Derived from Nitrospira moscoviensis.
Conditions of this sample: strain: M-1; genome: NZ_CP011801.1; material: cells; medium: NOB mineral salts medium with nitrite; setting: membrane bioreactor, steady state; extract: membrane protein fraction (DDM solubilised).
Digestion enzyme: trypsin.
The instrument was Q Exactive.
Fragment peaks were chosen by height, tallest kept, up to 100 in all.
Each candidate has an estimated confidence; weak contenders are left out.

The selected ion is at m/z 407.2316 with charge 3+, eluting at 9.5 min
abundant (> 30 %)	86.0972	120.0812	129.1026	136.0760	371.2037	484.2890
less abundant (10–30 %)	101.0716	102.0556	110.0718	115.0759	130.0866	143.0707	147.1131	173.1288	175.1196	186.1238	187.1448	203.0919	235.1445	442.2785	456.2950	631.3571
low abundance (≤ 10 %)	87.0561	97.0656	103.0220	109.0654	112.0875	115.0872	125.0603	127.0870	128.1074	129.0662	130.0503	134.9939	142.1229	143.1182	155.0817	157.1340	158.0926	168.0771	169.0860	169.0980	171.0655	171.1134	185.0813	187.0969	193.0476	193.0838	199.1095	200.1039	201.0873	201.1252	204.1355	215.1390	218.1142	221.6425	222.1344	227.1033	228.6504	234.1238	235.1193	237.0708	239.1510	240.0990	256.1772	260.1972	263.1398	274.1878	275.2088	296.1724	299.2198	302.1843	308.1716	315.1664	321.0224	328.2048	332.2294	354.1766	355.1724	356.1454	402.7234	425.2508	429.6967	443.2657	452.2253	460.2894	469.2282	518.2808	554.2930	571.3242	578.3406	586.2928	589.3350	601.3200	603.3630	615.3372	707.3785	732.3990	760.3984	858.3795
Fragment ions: 147.1131 y1, 275.2088 y2, 332.2294 y3, 460.2894 y4, 589.3350 y5, 425.2508 y7++, 256.1772 b2, 371.2037 b3, 484.2890 b4, 631.3571 b5, 760.3984 b6, 129.1026 y1-H2O, 130.0866 y1-NH3, 442.2785 y4-H2O, 443.2657 y4-NH3, 222.1344 y4-NH3++, 571.3242 y5-H2O, 239.1510 b2-NH3, 354.1766 b3-NH3, 456.2950 a4, 603.3630 a5, 86.0972 imm L/I, 101.0716 imm Q, 102.0556 imm E, 112.0875 imm R-NH3, 120.0812 imm F
Possible sequences:
  VRDLFEQGKK (0.99)
Molecular formula: C54H90N16O16; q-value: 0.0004; Protein match: ATP-dependent zinc metalloprotease FtsH (ftsH, A0A0K2GB75); Position in protein: 235-244; Organism: Nitrospira moscoviensis; Measured neutral mass: 1218.673 Da